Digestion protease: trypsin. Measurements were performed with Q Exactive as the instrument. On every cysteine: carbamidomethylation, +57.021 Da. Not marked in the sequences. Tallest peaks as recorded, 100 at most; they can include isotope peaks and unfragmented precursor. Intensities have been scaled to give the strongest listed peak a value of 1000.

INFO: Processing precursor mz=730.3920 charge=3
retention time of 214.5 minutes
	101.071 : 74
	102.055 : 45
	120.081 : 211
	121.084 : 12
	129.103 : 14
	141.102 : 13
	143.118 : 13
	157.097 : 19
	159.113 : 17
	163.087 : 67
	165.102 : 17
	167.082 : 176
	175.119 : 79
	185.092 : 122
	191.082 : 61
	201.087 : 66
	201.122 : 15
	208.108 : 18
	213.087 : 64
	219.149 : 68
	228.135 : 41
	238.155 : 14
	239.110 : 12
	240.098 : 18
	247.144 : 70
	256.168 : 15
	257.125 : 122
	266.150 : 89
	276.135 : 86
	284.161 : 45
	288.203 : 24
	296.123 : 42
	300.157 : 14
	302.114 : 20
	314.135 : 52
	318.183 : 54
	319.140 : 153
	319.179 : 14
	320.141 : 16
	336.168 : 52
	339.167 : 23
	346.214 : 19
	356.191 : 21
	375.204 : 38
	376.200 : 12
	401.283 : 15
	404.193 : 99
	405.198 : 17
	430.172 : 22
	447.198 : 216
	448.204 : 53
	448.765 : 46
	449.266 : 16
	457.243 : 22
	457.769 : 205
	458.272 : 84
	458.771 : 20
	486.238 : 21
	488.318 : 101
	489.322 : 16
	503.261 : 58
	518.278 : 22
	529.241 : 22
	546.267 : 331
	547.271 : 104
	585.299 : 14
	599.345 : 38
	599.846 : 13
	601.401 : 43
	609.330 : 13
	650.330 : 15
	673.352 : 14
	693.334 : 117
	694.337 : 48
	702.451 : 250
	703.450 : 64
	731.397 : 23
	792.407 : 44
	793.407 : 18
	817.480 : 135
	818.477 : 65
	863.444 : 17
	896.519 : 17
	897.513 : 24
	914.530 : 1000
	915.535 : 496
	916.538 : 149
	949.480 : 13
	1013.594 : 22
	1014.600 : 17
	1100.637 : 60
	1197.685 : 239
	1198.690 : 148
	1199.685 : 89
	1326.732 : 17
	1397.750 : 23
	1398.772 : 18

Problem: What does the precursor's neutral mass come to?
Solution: It comes to 2188.154 Da, via (m/z − 1.00728) × 3.

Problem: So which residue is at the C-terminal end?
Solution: Arginine (R).

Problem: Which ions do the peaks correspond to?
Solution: 175.12 [y1], 288.20 [y2], 401.28 [y3], 488.32 [y4], 601.40 [y5], 702.45 [y6], 817.48 [y7], 914.53 [y8], 457.77 [y8^2], 1013.59 [y9], 1100.64 [y10], 1197.69 [y11], 599.35 [y11^2], 1326.73 [y12], 1397.75 [y13], 191.08 [b1], 319.14 [b2], 447.20 [b3], 546.27 [b4], 693.33 [b5], 792.41 [b6], 863.44 [b7], 896.52 [y8-H2O], 897.51 [y8-NH3], 448.77 [y8-H2O^2], 302.11 [b2-NH3], 430.17 [b3-NH3], 529.24 [b4-NH3], 163.09 [a1], 157.10 [PS-CO internal], 167.08 [PS-H2O internal], 185.09 [PS internal], 201.09 [AE internal], 201.12 [IS internal], 213.09 [PD internal], 219.15 [VF-CO internal], 228.14 [QV internal], 247.14 [VF internal], 257.13 [QQ internal], 266.15 [PSV-H2O internal], 284.16 [PSV internal], 296.12 [EPS-H2O internal], 300.16 [VAE internal], 314.14 [EPS internal], 318.18 [FVA internal], 346.21 [VFV internal], 356.19 [QQV internal], 375.20 [QVF internal], 503.26 [QQVF internal], 101.07 [Imm-Q], 102.06 [Imm-E], 120.08 [Imm-F], 121.08 [Imm-F 13C], 320.14 [b2 13C], 448.20 [b3 13C], 449.27 [y8-H2O^2 13C], 458.27 [y8^2 13C], 458.77 [y8^2 13C2], 489.32 [y4 13C], 547.27 [b4 13C], 599.85 [y11^2 13C], 694.34 [b5 13C], 703.45 [y6 13C], 793.41 [b6 13C], 818.48 [y7 13C], 915.54 [y8 13C], 916.54 [y8 13C2], 1014.60 [y9 13C], 1198.69 [y11 13C], 1199.69 [y11 13C2]

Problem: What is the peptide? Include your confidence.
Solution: {"(carb)-FQQVFVAEPSVPDTISILR": "90%"}

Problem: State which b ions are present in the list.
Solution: b1, b2, b3, b4, b5, b6 and b7.

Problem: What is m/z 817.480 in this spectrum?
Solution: For m/z 817.480, the assignment is y7: the last 7 residues (DTISILR), charge 1+.

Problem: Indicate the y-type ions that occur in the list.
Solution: y1, y2, y3, y4, y5, y6, y7, y8, y9, y10, y11, y12 and y13.

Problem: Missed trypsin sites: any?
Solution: Zero.